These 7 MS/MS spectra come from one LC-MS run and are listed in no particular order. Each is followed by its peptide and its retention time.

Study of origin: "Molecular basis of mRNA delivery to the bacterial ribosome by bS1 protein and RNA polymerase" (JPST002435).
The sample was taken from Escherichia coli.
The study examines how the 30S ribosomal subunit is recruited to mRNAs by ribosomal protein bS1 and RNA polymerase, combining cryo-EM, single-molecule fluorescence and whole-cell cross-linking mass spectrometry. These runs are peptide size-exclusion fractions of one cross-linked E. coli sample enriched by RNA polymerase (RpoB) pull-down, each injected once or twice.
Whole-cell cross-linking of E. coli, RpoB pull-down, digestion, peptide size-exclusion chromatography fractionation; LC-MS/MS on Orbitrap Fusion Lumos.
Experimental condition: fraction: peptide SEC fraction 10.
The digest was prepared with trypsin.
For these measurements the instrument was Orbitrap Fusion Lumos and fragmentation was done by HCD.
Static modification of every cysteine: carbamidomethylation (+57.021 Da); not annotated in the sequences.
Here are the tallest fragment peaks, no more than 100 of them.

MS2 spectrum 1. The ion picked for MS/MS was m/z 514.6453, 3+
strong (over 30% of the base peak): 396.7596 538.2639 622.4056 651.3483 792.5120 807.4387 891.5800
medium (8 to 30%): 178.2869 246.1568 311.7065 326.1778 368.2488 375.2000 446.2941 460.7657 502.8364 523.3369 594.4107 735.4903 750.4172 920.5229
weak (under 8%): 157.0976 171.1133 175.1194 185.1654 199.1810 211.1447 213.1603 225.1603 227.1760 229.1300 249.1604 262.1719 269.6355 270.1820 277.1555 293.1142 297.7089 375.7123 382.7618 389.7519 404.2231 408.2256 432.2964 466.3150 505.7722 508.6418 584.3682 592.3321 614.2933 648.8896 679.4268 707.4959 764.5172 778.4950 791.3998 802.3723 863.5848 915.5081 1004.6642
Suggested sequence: RVPLGVIGVIYEAR (almost certain, 99%)
Peak assignments:
| m/z | ion |
|---|---|
| 157.0976 | int(GV) |
| 171.1133 | int(LG) |
| 175.1194 | y1 |
| 185.1654 | int(VI-CO) |
| 211.1447 | int(PL) |
| 213.1603 | int(VI) |
| 229.1300 | y2-NH3 |
| 246.1568 | y2 |
| 249.1604 | int(IY-CO) |
| 262.1719 | b5++ |
| 269.6355 | y4++ |
| 270.1820 | int(LGV) |
| 277.1555 | int(IY) |
| 293.1142 | int(YE) |
| 311.7065 | b6++ |
| 326.1778 | y5++ |
| 368.2488 | b7++ |
| 375.2000 | y3 |
| 375.7123 | y6++ |
| 396.7596 | b8++ |
| 404.2231 | y7++ |
| 446.2941 | b9++ |
| 460.7657 | y8++ |
| 466.3150 | b4 |
| 502.8364 | b10++ |
| 508.6418 | precursor-H2O+++ |
| 523.3369 | b5 |
| 538.2639 | y4 |
| 584.3682 | b11++ |
| 594.4107 | a6 |
| 622.4056 | b6 |
| 648.8896 | b12++ |
| 651.3483 | y5 |
| 707.4959 | a7 |
| 735.4903 | b7 |
| 750.4172 | y6 |
| 764.5172 | a8 |
| 792.5120 | b8 |
| 807.4387 | y7 |
| 863.5848 | a9 |
| 891.5800 | b9 |
| 920.5229 | y8 |
| 1004.6642 | b10 |
RT (min): 72.7

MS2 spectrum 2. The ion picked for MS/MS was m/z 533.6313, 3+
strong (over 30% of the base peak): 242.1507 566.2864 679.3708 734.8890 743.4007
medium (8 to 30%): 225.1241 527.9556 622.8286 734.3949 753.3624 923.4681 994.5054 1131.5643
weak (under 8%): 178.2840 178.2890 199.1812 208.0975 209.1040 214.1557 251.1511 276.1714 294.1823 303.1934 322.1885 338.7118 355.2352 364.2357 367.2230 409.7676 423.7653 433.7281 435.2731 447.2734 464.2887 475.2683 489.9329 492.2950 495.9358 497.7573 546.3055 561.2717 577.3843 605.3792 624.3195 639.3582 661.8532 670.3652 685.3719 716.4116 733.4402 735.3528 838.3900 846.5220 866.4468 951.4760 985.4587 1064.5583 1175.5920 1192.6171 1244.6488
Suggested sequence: IQIIHAGLECGLFK (almost certain, 99%)
Peak assignments:
| m/z | ion |
|---|---|
| 209.1040 | int(HA) |
| 214.1557 | a2 |
| 225.1241 | b2-NH3 |
| 242.1507 | b2 |
| 251.1511 | int(IH) |
| 276.1714 | y2-H2O |
| 294.1823 | y2 |
| 303.1934 | b5++ |
| 322.1885 | int(IHA) |
| 338.7118 | b6++ |
| 355.2352 | b3 |
| 364.2357 | int(IIH) |
| 367.2230 | b7++ |
| 423.7653 | b8++ |
| 433.7281 | y7++ |
| 435.2731 | int(IIHA) |
| 464.2887 | y4 |
| 492.2950 | int(QIIH) |
| 495.9358 | y13+++ |
| 497.7573 | y9++ |
| 527.9556 | precursor-NH3+++ |
| 566.2864 | y10++ |
| 577.3843 | a5 |
| 605.3792 | b5 |
| 622.8286 | y11++ |
| 624.3195 | y5 |
| 670.3652 | y12-H2O++ |
| 679.3708 | y12++ |
| 716.4116 | b7-NH3 |
| 733.4402 | b7 |
| 734.3949 | y13-H2O++ |
| 734.8890 | y13-NH3++ |
| 735.3528 | y6-H2O |
| 743.4007 | y13++ |
| 753.3624 | y6 |
| 846.5220 | b8 |
| 866.4468 | y7 |
| 923.4681 | y8 |
| 994.5054 | y9 |
| 1131.5643 | y10 |
| 1175.5920 | b11-NH3 |
| 1192.6171 | b11 |
| 1244.6488 | y11 |
RT (min): 68.6

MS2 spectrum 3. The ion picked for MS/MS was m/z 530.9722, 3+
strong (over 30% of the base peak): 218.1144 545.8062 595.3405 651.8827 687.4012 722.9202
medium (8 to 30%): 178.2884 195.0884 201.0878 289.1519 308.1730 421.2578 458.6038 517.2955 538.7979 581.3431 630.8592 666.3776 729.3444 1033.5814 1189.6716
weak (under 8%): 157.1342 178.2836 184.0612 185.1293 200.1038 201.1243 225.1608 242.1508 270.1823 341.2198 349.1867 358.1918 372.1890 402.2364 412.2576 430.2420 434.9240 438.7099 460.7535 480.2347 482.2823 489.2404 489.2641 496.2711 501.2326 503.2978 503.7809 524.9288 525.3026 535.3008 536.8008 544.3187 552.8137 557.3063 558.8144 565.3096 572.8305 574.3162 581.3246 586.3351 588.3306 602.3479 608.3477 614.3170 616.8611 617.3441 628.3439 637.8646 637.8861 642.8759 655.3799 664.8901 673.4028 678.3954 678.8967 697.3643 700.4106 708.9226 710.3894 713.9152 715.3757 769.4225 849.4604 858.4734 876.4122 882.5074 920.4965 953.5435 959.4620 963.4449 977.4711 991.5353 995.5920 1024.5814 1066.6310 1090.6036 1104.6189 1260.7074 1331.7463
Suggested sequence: GHIINKGEAIGVIAAQ (almost certain, 99%)
Peak assignments:
| m/z | ion |
|---|---|
| 157.1342 | int(AI-CO) |
| 185.1293 | int(AI) |
| 195.0884 | b2 |
| 200.1038 | y2-H2O |
| 201.0878 | y2-NH3 |
| 218.1144 | y2 |
| 242.1508 | int(AIG) |
| 270.1823 | int(IGV) |
| 289.1519 | y3 |
| 308.1730 | b3 |
| 341.2198 | int(IIN) |
| 402.2364 | y4 |
| 421.2578 | b4 |
| 460.7535 | b9++ |
| 517.2955 | b10++ |
| 535.3008 | b5 |
| 536.8008 | b11-H2O++ |
| 545.8062 | b11++ |
| 586.3351 | b12-H2O++ |
| 595.3405 | b12++ |
| 642.8759 | b13-H2O++ |
| 651.8827 | b13++ |
| 678.3954 | b14-H2O++ |
| 678.8967 | b14-H2O++ isotope |
| 687.4012 | b14++ |
| 713.9152 | b15-H2O++ |
| 722.9202 | b15++ |
| 849.4604 | b8 |
| 920.4965 | b9 |
| 1033.5814 | b10 |
| 1090.6036 | b11 |
| 1189.6716 | b12 |
RT (min): 48.2

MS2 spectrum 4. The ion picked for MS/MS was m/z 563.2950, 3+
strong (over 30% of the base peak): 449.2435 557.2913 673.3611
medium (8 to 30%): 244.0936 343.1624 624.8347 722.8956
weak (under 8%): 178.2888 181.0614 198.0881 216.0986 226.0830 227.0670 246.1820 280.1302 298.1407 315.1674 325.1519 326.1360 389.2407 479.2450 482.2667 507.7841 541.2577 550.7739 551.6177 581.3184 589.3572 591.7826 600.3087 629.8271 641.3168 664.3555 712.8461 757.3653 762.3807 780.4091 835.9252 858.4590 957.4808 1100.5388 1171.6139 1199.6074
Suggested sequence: QDVPSFRPGDTVE[Methyl]VK (highly likely, 90%)
Peak assignments:
| m/z | ion |
|---|---|
| 216.0986 | a2 |
| 226.0830 | b2-H2O |
| 227.0670 | b2-NH3 |
| 244.0936 | b2 |
| 246.1820 | y2 |
| 315.1674 | a3 |
| 325.1519 | b3-H2O |
| 326.1360 | b3-NH3 |
| 343.1624 | b3 |
| 389.2407 | y3 |
| 449.2435 | y12+++ |
| 482.2667 | y13+++ |
| 507.7841 | y9++ |
| 541.2577 | b10-H2O++ |
| 557.2913 | precursor-H2O+++ |
| 581.3184 | y10++ |
| 589.3572 | y5 |
| 591.7826 | b11-H2O++ |
| 624.8347 | y11++ |
| 641.3168 | b12-H2O++ |
| 664.3555 | y12-H2O++ |
| 673.3611 | y12++ |
| 712.8461 | b13-H2O++ |
| 722.8956 | y13++ |
| 762.3807 | b14-H2O++ |
| 780.4091 | y14++ |
| 858.4590 | y8 |
RT (min): 53.7

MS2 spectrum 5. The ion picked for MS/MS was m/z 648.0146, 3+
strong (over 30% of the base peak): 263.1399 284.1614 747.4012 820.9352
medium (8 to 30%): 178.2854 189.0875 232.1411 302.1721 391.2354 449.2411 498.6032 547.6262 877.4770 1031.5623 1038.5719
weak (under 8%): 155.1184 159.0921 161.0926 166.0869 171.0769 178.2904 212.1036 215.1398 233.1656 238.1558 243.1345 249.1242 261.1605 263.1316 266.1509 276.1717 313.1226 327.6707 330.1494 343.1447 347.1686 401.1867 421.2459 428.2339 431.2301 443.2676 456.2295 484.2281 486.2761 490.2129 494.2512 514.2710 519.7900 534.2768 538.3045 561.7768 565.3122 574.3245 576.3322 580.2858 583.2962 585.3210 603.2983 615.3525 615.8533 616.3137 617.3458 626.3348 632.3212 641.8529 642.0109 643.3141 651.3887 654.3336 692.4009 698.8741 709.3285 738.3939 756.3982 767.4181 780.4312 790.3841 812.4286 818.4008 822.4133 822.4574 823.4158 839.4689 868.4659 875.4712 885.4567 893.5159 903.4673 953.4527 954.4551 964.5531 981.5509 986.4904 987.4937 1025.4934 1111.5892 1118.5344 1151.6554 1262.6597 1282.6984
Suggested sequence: STIFPNMIGLTIAVHN[Deamidated]GR (almost certain, 99%)
Peak assignments:
| m/z | ion |
|---|---|
| 161.0926 | a2 |
| 171.0769 | b2-H2O |
| 189.0875 | b2 |
| 212.1036 | int(PN) |
| 215.1398 | int(TI) |
| 232.1411 | y2 |
| 233.1656 | int(IF-CO) |
| 261.1605 | int(IF) |
| 284.1614 | b3-H2O |
| 302.1721 | b3 |
| 327.6707 | y6++ |
| 343.1447 | int(PNM) |
| 347.1686 | y3 |
| 421.2459 | a4 |
| 431.2301 | b4-H2O |
| 449.2411 | b4 |
| 456.2295 | int(PNMI) |
| 484.2281 | y4 |
| 490.2129 | int(FPNM) |
| 519.7900 | y10++ |
| 547.6262 | y15+++ |
| 576.3322 | y11++ |
| 583.2962 | y5 |
| 585.3210 | y16+++ |
| 626.3348 | int(PNMIGL) |
| 641.8529 | y12++ |
| 642.0109 | precursor-H2O+++ |
| 643.3141 | b6-NH3 |
| 654.3336 | y6 |
| 698.8741 | y13++ |
| 738.3939 | y14-H2O++ |
| 747.4012 | y14++ |
| 767.4181 | y7 |
| 812.4286 | y15-NH3++ |
| 820.9352 | y15++ |
| 868.4659 | y8 |
| 877.4770 | y16++ |
| 981.5509 | y9 |
| 1038.5719 | y10 |
| 1151.6554 | y11 |
| 1282.6984 | y12 |
RT (min): 90.5

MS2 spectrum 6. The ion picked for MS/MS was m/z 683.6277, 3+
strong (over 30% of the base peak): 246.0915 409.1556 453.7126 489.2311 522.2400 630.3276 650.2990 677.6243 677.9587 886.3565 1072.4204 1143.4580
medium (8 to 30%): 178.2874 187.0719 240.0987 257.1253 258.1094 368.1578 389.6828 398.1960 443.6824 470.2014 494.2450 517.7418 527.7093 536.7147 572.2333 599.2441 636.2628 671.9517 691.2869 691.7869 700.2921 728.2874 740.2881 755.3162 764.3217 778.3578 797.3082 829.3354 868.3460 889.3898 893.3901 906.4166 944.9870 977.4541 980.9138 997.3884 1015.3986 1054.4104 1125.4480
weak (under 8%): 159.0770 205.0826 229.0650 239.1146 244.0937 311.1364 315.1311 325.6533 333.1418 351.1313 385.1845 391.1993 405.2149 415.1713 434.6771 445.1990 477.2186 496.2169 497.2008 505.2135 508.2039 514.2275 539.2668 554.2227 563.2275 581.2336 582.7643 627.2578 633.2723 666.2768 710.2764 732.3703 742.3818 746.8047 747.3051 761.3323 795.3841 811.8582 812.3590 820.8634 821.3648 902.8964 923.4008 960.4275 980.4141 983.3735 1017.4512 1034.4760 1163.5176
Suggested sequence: MNYLQQQAGEGTEEHQDA (almost certain, 99%)
Peak assignments:
| m/z | ion |
|---|---|
| 159.0770 | int(GT) |
| 187.0719 | y2-H2O |
| 205.0826 | y2 |
| 229.0650 | b2-NH3 |
| 240.0987 | int(AGE-H2O) |
| 244.0937 | int(QD) |
| 246.0915 | b2 |
| 257.1253 | int(QQ) |
| 258.1094 | int(AGE) |
| 315.1311 | y3-H2O |
| 333.1418 | y3 |
| 385.1845 | int(QQQ) |
| 391.1993 | int(NYL) |
| 405.2149 | int(YLQ) |
| 409.1556 | b3 |
| 415.1713 | y7++ |
| 434.6771 | y8-H2O++ |
| 443.6824 | y8++ |
| 470.2014 | y4 |
| 494.2450 | a4 |
| 497.2008 | int(TEEH) |
| 505.2135 | b4-NH3 |
| 508.2039 | y9++ |
| 522.2400 | b4 |
| 527.7093 | y10-H2O++ |
| 536.7147 | y10++ |
| 563.2275 | y11-H2O++ |
| 572.2333 | y11++ |
| 581.2336 | y5-H2O |
| 599.2441 | y5 |
| 627.2578 | y12-H2O++ |
| 633.2723 | b5-NH3 |
| 636.2628 | y12++ |
| 650.2990 | b5 |
| 677.6243 | precursor-H2O+++ |
| 677.9587 | precursor-NH3+++ |
| 691.2869 | y13-H2O++ |
| 691.7869 | y13-H2O++ isotope |
| 700.2921 | y13++ |
| 710.2764 | y6-H2O |
| 728.2874 | y6 |
| 755.3162 | y14-H2O++ |
| 761.3323 | b6-NH3 |
| 764.3217 | y14++ |
| 778.3578 | b6 |
| 811.8582 | y15-H2O++ |
| 812.3590 | y15-H2O++ isotope |
| 820.8634 | y15++ |
| 821.3648 | y15++ isotope |
| 829.3354 | y7 |
| 868.3460 | y8-H2O |
| 886.3565 | y8 |
| 889.3898 | b7-NH3 |
| 893.3901 | y16-H2O++ |
| 906.4166 | b7 |
| 960.4275 | b8-NH3 |
| 977.4541 | b8 |
| 980.4141 | b17++ |
| 980.9138 | b17++ isotope |
| 997.3884 | y9-H2O |
| 1015.3986 | y9 |
| 1017.4512 | b9-NH3 |
| 1034.4760 | b9 |
| 1054.4104 | y10-H2O |
| 1072.4204 | y10 |
| 1125.4480 | y11-H2O |
| 1143.4580 | y11 |
| 1163.5176 | b10 |
RT (min): 45.0

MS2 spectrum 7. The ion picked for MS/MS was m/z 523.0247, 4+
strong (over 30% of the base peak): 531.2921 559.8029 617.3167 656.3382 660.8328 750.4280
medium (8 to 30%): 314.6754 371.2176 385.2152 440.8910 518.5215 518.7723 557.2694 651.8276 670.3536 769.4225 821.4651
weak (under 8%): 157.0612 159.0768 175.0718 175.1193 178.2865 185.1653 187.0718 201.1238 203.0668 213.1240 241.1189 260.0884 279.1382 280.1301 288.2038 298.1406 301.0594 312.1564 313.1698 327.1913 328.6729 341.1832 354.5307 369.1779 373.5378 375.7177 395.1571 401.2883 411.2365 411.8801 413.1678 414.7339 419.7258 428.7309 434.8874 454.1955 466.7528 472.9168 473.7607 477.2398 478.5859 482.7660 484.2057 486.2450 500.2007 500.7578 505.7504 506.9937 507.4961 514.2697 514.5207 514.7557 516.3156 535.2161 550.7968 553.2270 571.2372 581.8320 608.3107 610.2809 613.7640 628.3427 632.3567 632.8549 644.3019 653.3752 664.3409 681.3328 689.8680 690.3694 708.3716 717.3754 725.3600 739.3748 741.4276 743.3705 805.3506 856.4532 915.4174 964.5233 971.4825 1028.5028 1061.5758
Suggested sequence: VERGDVISDGPE[Methyl]APHDILR (highly likely, 90%)
Peak assignments:
| m/z | ion |
|---|---|
| 175.0718 | int(SD-CO) |
| 175.1193 | y1 |
| 201.1238 | a2 |
| 203.0668 | int(SD) |
| 213.1240 | int(PE[Methyl]-CO) |
| 241.1189 | int(PE[Methyl]) |
| 260.0884 | int(SDG) |
| 279.1382 | b5++ |
| 280.1301 | int(GPE[Methyl]-H2O) |
| 288.2038 | y2 |
| 298.1406 | int(GPE[Methyl]) |
| 312.1564 | int(PE[Methyl]A) |
| 327.1913 | y5++ |
| 328.6729 | b6++ |
| 354.5307 | y9+++ |
| 369.1779 | int(GPE[Methyl]A) |
| 373.5378 | y10+++ |
| 375.7177 | y6++ |
| 401.2883 | y3 |
| 411.2365 | y7++ |
| 411.8801 | y11+++ |
| 413.1678 | int(DGPE[Methyl]) |
| 419.7258 | b8-H2O++ |
| 428.7309 | b8++ |
| 440.8910 | y12+++ |
| 473.7607 | y8-H2O++ |
| 477.2398 | b9-H2O++ |
| 478.5859 | y13+++ |
| 482.7660 | y8++ |
| 486.2450 | b9++ |
| 505.7504 | b10-H2O++ |
| 514.7557 | b10++ |
| 516.3156 | y4 |
| 518.5215 | precursor-H2O++++ |
| 518.7723 | precursor-NH3++++ |
| 531.2921 | y9++ |
| 550.7968 | y10-H2O++ |
| 557.2694 | b5 |
| 559.8029 | y10++ |
| 608.3107 | y11-H2O++ |
| 617.3167 | y11++ |
| 628.3427 | a6 |
| 651.8276 | y12-H2O++ |
| 653.3752 | y5 |
| 656.3382 | b6 |
| 660.8328 | y12++ |
| 708.3716 | y13-H2O++ |
| 717.3754 | y13++ |
| 741.4276 | a7 |
| 750.4280 | y6 |
| 769.4225 | b7 |
| 821.4651 | y7 |
| 856.4532 | b8 |
| 964.5233 | y8 |
| 971.4825 | b9 |
| 1028.5028 | b10 |
| 1061.5758 | y9 |
RT (min): 52.3